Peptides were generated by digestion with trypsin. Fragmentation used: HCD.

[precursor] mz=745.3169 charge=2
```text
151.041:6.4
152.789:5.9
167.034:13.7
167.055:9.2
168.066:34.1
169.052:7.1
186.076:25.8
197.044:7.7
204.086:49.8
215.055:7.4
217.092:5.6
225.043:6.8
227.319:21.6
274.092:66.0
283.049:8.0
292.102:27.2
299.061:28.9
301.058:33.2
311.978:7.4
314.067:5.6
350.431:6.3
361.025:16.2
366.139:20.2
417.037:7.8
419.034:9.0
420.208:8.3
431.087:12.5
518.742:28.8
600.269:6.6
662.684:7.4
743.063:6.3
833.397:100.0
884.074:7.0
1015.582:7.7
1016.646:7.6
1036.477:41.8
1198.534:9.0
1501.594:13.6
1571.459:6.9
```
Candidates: {"M[Oxidation]GSNNQC[Carbamidomethyl]SSVHPR": "about even"}
Ion assignments: {"292.102": "b3", "1198.534": "y10"}